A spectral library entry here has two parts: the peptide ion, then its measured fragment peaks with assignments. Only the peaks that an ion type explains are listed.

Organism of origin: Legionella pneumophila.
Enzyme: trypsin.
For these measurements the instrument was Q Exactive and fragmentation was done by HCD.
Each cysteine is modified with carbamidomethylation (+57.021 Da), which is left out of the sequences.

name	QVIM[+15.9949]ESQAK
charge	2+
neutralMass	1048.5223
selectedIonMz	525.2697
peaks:
x 101.072 | ab 108 | id a1
x 129.103 | ab 999 | id y1-H2O
x 130.087 | ab 154 | id y1-NH3
x 147.113 | ab 293 | id y1
x 200.140 | ab 614 | id a2
x 210.124 | ab 222 | id b2-H2O
x 211.108 | ab 82 | id b2-NH3
x 218.150 | ab 178 | id y2
x 228.135 | ab 147 | id b2
x 324.192 | ab 132 | id b3-NH3
x 411.706 | ab 115 | id y7²⁺
x 433.242 | ab 271 | id y4
x 516.265 | ab 487 | id precursor-H2O²⁺
x 562.284 | ab 364 | id y5
x 645.321 | ab 259 | id y6-CH4SO
x 709.320 | ab 525 | id y6
x 758.406 | ab 375 | id y7-CH4SO
x 822.405 | ab 458 | id y7
//
Estimated confidence: 0.99